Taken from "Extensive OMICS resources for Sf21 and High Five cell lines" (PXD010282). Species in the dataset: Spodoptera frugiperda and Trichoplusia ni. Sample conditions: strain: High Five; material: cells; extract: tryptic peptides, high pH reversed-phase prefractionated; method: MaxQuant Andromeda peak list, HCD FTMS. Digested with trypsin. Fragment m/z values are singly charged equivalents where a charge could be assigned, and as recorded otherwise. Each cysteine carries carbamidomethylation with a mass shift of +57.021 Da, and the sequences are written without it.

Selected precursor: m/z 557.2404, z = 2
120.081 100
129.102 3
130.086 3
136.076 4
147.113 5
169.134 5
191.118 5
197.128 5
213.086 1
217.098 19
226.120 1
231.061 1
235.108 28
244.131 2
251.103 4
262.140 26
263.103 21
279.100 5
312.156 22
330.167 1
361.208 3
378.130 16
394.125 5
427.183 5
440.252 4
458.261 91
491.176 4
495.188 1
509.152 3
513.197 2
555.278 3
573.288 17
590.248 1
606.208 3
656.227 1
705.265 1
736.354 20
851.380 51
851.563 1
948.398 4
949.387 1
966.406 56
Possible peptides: {"FDDYDPVDK": "99%"}
Modified residues: none | Calculated mass: 1112.4662 Da | Precursor mass error: +0.0 ppm | Explained intensity: 94% | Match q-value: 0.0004 | Specificity: one end was not made by the enzyme
Fragment matches: 120.081 Imm-F, 458.261 y4, 966.406 y8, 851.380 y7, 235.108 a2, 262.140 y2, 312.156 DPV internal, 263.103 b2, 736.354 y6, 573.288 y5, 378.130 b3, 427.183 DPVD internal, 169.134 PV-CO internal, 147.113 y1, 279.100 DY internal, 394.125 DDY internal, 197.128 PV internal, 251.103 DY-CO internal, 136.076 Imm-Y, 948.398 y8-H2O, 440.252 y4-H2O, 491.176 DYDP internal, 361.208 y3, 129.102 y1-H2O, 509.152 DDYD internal, 555.278 y5-H2O, 130.086 y1-NH3, 244.131 y2-H2O, 213.086 DP internal, 656.227 b5, 231.061 DD internal, 949.387 y8-NH3